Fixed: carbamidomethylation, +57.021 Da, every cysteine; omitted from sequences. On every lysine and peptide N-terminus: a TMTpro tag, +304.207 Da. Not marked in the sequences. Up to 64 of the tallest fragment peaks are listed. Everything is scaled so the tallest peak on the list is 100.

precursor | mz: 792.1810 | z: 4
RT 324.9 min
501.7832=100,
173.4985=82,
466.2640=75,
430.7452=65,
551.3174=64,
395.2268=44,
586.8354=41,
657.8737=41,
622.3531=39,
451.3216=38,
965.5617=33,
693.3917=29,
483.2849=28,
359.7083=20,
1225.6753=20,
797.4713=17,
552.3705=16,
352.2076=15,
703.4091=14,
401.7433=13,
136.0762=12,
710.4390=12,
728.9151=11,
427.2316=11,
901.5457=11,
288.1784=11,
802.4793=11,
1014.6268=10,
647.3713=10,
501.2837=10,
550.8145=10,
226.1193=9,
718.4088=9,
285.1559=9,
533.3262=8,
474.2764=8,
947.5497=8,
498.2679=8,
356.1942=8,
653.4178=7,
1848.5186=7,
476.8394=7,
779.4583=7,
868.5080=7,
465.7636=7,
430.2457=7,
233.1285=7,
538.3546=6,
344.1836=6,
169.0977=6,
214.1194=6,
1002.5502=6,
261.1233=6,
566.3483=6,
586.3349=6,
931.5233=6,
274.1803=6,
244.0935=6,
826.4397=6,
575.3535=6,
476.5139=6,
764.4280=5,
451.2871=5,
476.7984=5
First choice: EAAAAAAAAVAAAAAAAAAAEPYPASGTTK
Assignment confidence: fairly confident
Modifications: only the fixed ones
Formula: C126[13C]14H227N33[15N]4O45
Error: -0.4 ppm
Bond coverage: 12 of 29
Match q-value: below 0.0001
Protein: RNA demethylase ALKBH5 (Alkbh5, Q3TSG4)
Position in protein: 29-58
Protein's organism: Mus musculus
Measured neutral mass: 3164.695 Da
Residues the ladder does not order: E1-A4, V10-E21, P22-Y23
Labelled peaks: 451.3216 y1 +K, 552.3705 y2 +T, 653.4178 y3 +T, 710.4390 y4 +G, 797.4713 y5 +S, 868.5080 y6 +A, 965.5617 y7 +P, 483.2849 y7++, 1225.6753 y9 +PY, 647.3713 b4, 718.4088 b5 +A, 931.5233 b8 +AAA, 1002.5502 b9 +A, 779.4583 y5-H2O, 947.5497 y7-H2O, 474.2764 y7-H2O++, 214.1194 int(AAA), 285.1559 int(AAAA), 136.0762 immonium Y

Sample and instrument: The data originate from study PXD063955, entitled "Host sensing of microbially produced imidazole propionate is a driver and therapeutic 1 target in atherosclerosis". Source species: Mus musculus. For digestion, trypsin was used. Acquisition: HCD on Orbitrap Fusion.